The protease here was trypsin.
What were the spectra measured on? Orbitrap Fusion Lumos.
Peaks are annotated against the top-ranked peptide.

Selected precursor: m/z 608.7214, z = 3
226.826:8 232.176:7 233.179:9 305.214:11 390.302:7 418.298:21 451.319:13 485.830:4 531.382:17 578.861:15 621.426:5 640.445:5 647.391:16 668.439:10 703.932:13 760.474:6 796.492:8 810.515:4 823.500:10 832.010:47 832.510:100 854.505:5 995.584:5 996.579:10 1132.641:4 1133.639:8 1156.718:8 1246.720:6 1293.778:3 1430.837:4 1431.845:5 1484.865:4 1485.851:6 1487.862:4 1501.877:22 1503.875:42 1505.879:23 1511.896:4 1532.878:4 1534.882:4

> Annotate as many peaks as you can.
ion	m/z
y1 +K[+304.2071]	451.319
y3 2+ +SK[+304.2071]	485.830
y5 +GE	1156.718
y5 2+	578.861
y6 +H	1293.778
y6 2+	647.391
y7 2+ +L	703.932
b1 +[+304.2071]-L	418.298
b2 +L	531.382
b3 +H	668.439
b5 +GE	854.505
a1	390.302
a3	640.445
cleaved tag	305.214

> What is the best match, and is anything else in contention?
[+304.2071]-LLHGESK[+304.2071]K[+304.2071]
Estimated probability: 99%
Not ruled out: none

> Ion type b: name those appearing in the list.
b1, b2, b3 and b5.

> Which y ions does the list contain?
y1, y3, y5, y6 and y7.